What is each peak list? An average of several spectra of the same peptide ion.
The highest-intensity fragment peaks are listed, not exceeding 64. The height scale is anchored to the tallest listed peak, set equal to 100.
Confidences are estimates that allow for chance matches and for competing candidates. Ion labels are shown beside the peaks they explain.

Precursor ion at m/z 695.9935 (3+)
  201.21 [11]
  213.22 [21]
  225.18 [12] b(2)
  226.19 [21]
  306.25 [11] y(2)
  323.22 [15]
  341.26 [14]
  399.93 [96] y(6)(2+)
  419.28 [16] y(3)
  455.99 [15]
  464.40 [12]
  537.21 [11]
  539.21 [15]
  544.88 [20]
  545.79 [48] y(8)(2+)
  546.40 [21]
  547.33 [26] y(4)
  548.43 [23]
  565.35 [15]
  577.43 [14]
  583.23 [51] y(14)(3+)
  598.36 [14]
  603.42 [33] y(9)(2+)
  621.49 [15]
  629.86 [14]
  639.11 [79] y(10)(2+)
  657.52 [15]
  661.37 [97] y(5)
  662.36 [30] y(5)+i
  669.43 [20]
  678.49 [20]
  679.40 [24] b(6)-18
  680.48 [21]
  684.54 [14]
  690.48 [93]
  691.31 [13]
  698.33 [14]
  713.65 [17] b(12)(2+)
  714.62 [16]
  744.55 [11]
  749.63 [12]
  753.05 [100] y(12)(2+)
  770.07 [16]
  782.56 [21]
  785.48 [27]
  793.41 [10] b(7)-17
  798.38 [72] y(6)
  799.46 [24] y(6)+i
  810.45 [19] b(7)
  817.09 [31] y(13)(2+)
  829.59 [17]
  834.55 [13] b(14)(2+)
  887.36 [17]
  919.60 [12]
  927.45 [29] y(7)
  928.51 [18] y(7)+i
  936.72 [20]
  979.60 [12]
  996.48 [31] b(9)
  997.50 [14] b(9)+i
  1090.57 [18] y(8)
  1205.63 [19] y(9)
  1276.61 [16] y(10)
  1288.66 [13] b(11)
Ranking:
1. Q[Gln->pyro-Glu]LDNKDIADYEHNQLMR, 99%
Formula: C88H136N26O31S; Monoisotopic mass: 2084.9586 Da; Matched intensity: 59%; Backbone bonds with an ion: 13 of 16; Source protein: Phosphoenolpyruvate carboxylase (ppc, P00864); Location: 160-176; Protein's organism: Escherichia coli; Stretches of unproven order: Q1-L2, D6-I7, M16-R17

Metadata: Sample species: Escherichia coli. Fragmentation was done with HCD. Low-resolution MS/MS; allow 0.5 m/z on fragment masses.